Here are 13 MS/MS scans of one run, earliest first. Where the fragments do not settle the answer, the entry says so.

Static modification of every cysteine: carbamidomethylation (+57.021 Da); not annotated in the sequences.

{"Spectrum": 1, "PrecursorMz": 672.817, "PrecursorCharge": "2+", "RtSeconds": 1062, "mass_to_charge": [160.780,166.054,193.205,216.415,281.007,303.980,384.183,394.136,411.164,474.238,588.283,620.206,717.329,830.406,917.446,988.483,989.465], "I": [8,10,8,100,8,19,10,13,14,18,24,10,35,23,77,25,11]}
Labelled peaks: 474.238 y5, 588.283 y6, 717.329 y7, 830.406 y8, 917.446 y9, 988.483 y10, 411.164 b5-NH3
Peptide call: GGNQASLENGNAGR
Posterior probability: 90%

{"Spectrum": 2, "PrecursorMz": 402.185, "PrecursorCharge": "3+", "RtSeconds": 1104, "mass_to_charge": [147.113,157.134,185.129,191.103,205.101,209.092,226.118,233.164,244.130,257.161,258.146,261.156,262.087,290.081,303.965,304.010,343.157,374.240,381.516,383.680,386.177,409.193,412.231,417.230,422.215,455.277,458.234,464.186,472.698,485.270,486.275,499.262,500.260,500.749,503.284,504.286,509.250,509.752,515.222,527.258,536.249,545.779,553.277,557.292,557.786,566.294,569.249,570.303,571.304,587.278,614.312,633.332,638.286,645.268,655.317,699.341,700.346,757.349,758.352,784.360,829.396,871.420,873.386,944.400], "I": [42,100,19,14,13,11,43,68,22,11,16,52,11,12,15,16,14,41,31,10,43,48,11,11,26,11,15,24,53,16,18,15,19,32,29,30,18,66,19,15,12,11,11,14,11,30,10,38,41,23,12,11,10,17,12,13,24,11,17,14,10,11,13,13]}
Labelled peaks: 147.113 y1, 412.231 y3, 527.258 y4, 655.317 y5, 784.360 y6, 472.698 y7++, 257.161 y2-H2O, 258.146 y2-NH3, 509.250 y4-H2O, 638.286 y5-NH3, 383.680 y6-H2O++, 464.186 y7-NH3++, 233.164 a2
Peptide call: FICEQDHQK
Posterior probability: 99%

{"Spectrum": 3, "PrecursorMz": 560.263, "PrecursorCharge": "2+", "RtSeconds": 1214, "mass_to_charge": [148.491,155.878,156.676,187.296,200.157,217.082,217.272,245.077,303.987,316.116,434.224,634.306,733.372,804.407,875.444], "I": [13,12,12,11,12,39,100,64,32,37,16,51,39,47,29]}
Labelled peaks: 434.224 y4, 634.306 y6, 733.372 y7, 804.407 y8, 875.444 y9, 245.077 b2, 316.116 b3, 217.082 a2
Peptide call: DEAAVAEGTEK
Posterior probability: 99%

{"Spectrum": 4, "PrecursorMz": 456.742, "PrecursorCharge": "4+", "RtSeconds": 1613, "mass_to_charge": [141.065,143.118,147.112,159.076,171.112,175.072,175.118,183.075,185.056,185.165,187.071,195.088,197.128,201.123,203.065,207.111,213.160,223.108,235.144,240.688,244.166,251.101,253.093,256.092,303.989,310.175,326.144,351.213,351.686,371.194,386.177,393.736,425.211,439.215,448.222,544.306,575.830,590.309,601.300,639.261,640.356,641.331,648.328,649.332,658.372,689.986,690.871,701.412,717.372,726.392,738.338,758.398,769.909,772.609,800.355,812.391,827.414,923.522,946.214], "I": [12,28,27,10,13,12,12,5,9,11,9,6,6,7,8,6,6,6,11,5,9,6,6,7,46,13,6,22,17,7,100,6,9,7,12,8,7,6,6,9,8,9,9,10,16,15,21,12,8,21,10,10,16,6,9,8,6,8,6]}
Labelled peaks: 147.112 y1, 658.372 y6, 393.736 y7++, 923.522 y8, 575.830 y10++, 640.356 y11++, 690.871 y12++, 726.392 y13++, 769.909 y14++, 827.414 y15++, 171.112 b2, 143.118 a2
Peptide call: VADSATEVQHKPTEALK
Posterior probability: 99%

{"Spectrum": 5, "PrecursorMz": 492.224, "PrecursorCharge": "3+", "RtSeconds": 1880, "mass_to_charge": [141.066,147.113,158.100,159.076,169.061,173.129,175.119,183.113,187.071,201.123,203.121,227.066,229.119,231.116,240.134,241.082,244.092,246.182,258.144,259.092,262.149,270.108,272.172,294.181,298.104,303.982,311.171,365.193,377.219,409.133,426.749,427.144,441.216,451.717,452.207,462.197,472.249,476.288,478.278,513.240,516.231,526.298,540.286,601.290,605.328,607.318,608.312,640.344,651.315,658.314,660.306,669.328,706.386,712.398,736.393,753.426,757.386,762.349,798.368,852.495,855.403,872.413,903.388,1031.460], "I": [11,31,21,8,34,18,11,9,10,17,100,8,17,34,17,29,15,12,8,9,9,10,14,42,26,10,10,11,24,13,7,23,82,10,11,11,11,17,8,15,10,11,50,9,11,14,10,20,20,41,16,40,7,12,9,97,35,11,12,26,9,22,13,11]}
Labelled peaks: 147.113 y1, 513.240 y5, 660.306 y6, 903.388 y9, 452.207 y9++, 1031.460 y11, 516.231 y11++, 244.092 b2, 227.066 b2-NH3
Peptide call: DQSLGAGGEFGGHDK
Posterior probability: 80%
Not ruled out: anything else - 20%
Likely also present: EGEEVM(+15.99)FK, charge 2, m/z 492.72; its peaks: 187.071 b2, 294.181 y2, 441.216 y3, 540.286 y4, 669.328 y5, 798.368 y6

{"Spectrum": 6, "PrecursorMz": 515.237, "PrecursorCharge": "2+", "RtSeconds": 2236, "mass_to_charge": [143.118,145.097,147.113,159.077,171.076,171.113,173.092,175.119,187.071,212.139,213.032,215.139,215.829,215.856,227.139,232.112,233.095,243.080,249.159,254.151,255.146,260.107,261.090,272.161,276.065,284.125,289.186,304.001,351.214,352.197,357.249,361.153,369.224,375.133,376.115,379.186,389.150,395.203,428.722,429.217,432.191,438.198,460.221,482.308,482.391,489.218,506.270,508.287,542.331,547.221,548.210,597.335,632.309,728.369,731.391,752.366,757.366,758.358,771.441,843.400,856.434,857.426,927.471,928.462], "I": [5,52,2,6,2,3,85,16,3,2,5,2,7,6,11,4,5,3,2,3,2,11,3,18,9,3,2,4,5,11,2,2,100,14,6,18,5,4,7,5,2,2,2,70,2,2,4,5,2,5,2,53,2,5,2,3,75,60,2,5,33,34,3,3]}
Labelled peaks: 175.119 y1, 395.203 y3, 508.287 y4, 728.369 y6, 843.400 y7, 187.071 b2, 159.077 a2
Peptide call: DADGYIYGR
Posterior probability: 90%
Likely also present: TAVCDIPPR, charge 2, m/z 514.76; its peaks: 173.092 b2, 272.161 b3, 369.224 y3, 432.191 b4, 482.308 y4, 547.221 b5, 597.335 y5, 757.366 y6, 856.434 y7, 927.471 y8

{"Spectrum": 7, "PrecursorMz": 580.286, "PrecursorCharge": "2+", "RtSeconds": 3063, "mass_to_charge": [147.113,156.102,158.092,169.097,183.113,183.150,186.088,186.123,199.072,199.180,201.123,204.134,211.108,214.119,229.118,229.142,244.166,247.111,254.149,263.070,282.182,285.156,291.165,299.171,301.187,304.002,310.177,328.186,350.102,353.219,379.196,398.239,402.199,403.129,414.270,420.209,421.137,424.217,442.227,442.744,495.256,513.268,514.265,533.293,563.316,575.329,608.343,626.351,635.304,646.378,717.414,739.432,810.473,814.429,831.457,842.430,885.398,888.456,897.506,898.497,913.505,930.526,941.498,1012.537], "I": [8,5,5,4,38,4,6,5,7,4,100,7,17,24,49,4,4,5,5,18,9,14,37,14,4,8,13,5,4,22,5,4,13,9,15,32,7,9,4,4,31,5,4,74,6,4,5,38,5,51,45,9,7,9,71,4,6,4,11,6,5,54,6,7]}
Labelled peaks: 147.113 y1, 244.166 y2, 301.187 y3, 414.270 y4, 626.351 y6, 739.432 y7, 810.473 y8, 897.506 y9, 1012.537 y10, 263.070 b2, 350.102 b3, 421.137 b4, 608.343 y6-H2O, 199.072 b2-CH4SO, 403.129 b4-H2O
Peptide call: M(+15.99)DSAIPDLGPK
Posterior probability: 90%
Likely also present: EVVNAIIESGK, charge 2, m/z 579.82; its peaks: 204.134 y2, 229.118 b2, 291.165 y3, 328.186 b3, 420.209 y4, 442.227 b4, 513.268 b5, 533.293 y5, 646.378 y6, 717.414 y7, 831.457 y8, 930.526 y9

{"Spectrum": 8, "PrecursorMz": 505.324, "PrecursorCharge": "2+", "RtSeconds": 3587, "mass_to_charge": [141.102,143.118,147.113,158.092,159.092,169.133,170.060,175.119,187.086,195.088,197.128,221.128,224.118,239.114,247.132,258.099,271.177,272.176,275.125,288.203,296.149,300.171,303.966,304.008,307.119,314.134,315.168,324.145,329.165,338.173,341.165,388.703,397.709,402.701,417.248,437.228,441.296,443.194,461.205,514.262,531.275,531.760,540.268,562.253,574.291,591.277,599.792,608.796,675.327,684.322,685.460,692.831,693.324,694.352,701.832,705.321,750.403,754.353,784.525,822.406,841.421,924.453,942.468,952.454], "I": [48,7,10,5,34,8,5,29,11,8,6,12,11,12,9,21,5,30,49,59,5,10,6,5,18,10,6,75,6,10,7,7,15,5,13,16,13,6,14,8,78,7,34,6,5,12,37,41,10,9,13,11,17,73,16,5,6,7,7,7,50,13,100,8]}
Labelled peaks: 147.113 y1, 685.460 y6, 784.525 y7, 441.296 y8++
Peptide call: AGPVQVLVVK
Posterior probability: 90%

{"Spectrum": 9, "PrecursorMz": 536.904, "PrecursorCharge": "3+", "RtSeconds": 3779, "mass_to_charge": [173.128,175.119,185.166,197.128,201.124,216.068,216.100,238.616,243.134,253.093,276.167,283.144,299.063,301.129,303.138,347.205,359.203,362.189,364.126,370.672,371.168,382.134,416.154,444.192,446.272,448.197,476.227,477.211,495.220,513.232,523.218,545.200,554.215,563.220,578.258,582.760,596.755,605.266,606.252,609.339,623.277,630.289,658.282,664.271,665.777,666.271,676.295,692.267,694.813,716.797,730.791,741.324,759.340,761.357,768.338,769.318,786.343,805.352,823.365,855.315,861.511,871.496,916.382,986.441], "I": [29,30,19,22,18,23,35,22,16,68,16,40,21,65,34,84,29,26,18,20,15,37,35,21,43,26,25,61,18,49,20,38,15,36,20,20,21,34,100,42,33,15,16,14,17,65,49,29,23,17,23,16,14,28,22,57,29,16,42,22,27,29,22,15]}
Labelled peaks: 513.232 y4, 676.295 y5, 823.365 y6, 623.277 b5, 786.343 b6, 243.134 y2-H2O, 495.220 y4-H2O, 658.282 y5-H2O, 805.352 y6-H2O, 476.227 b4-H2O, 477.211 b4-NH3, 238.616 b4-H2O++, 605.266 b5-H2O, 606.252 b5-NH3, 303.138 b5-H2O++, 768.338 b6-H2O, 769.318 b6-NH3, 916.382 b7-NH3, 665.777 b10-H2O++, 666.271 b10-NH3++, 730.791 b11-NH3++, 253.093 internal HD, 301.129 internal YH, 364.126 internal HDE-H2O, 382.134 internal HDE, 416.154 internal YHD, 448.197 internal FYH, 545.200 internal HDEY
Peptide call: QLHDEYFYHDEL
Posterior probability: 90%

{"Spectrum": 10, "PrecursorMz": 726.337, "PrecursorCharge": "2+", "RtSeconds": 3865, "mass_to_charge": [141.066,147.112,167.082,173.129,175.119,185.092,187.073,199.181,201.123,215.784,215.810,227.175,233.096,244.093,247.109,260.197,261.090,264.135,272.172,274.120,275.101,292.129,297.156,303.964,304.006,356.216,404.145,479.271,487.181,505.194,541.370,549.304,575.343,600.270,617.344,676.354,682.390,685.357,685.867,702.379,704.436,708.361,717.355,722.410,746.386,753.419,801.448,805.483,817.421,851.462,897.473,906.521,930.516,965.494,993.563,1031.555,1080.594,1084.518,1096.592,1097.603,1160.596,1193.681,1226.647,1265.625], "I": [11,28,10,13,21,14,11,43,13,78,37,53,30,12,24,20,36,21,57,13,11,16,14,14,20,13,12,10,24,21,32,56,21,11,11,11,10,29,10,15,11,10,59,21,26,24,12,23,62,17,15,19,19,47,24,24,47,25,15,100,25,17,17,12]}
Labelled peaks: 147.112 y1, 260.197 y2, 575.343 y5, 722.410 y6, 851.462 y7, 965.494 y8, 1265.625 y11, 187.073 b2, 487.181 b5
Peptide call: ADDGQNEFSDIIK
Posterior probability: 90%
Likely also present: QYETLAEM(+15.99)VVPR, charge 2, m/z 726.37; its peaks: 175.119 y1, 272.172 y2, 292.129 b2, 617.344 y5, 746.386 y6, 930.516 y8, 1031.555 y9, 1160.596 y10

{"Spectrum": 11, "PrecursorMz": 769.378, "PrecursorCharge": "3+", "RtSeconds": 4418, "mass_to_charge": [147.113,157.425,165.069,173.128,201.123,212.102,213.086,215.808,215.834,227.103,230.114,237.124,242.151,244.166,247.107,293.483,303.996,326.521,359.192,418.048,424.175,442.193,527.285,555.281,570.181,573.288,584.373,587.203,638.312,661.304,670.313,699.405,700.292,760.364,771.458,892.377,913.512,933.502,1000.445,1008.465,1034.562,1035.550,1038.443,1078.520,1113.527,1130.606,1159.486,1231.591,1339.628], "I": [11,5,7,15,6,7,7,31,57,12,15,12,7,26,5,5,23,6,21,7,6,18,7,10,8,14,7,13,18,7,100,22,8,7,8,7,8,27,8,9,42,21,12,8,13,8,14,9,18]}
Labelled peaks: 147.113 y1, 244.166 y2, 584.373 y5, 699.405 y6, 933.502 y8, 1034.562 y9, 573.288 b5, 1159.486 b10, 1130.606 y10-NH3, 213.086 b2-H2O, 442.193 b4-H2O, 555.281 b5-H2O
Peptide call: ETTQIQDNNDITYADLNLPK
Posterior probability: 90%

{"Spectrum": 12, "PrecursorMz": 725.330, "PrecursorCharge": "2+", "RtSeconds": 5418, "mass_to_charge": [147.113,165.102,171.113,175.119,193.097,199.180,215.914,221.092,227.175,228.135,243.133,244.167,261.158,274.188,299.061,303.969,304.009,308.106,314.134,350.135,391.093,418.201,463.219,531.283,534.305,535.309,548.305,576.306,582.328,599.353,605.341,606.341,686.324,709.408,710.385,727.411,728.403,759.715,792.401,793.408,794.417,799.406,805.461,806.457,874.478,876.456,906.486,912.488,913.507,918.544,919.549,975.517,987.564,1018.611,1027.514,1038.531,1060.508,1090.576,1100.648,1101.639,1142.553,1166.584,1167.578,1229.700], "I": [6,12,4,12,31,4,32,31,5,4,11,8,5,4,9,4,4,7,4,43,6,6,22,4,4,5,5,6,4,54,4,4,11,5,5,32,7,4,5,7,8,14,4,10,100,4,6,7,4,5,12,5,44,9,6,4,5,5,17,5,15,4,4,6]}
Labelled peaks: 175.119 y1, 686.324 y5, 799.406 y6, 912.488 y7, 1027.514 y8, 1142.553 y9, 308.106 b2
Peptide call: FCDDILNSYFR
Posterior probability: 90%
Likely also present: GYELLFQPEVVR, charge 2, m/z 725.39; its peaks: 221.092 b2, 274.188 y2, 350.135 b3, 463.219 b4, 576.306 b5, 599.353 y5, 727.411 y6, 874.478 y7, 987.564 y8, 1100.648 y9

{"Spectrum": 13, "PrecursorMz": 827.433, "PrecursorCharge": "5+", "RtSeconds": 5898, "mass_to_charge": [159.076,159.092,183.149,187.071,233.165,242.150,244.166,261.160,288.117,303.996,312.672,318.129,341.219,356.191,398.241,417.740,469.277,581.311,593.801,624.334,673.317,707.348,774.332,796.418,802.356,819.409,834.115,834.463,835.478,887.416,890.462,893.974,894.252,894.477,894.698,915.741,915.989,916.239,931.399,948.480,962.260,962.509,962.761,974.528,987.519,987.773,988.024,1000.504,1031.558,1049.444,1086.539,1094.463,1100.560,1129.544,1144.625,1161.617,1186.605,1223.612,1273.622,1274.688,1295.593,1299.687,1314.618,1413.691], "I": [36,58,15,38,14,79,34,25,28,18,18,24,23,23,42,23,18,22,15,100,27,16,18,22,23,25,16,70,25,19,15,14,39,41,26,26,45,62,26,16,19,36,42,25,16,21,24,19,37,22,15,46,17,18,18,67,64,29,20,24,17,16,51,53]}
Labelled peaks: 244.166 y2, 398.241 y4, 624.334 y6, 312.672 y6++, 834.463 y8, 417.740 y8++, 1161.617 y11, 581.311 y11++, 1274.688 y12, 187.071 b2, 288.117 b3, 1100.560 b29+++, 159.076 a2, 341.219 internal QVI, 159.092 Imm-W
Peptide call: DATWSPLNHSLLTTVGWDHQVIHHILPTEPLPEPGPK
Posterior probability: 60%
Not ruled out: anything else - 40%
Likely also present: NLQIPPEDLIDM(+15.99)LK, charge 2, m/z 827.94; its peaks: 356.191 b3, 469.277 b4, 1186.605 y10, 1299.687 y11

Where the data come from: Biological source: Bos taurus. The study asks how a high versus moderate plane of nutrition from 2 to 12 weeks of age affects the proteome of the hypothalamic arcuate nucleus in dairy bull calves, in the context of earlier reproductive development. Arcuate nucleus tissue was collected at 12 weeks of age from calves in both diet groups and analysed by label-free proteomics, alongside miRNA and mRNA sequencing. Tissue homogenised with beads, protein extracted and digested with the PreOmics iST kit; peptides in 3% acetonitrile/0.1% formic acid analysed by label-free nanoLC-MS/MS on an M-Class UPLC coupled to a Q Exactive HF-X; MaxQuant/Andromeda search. Experimental condition: material: hypothalamic arcuate nucleus. Proteolysis: trypsin. Fragmentation by HCD.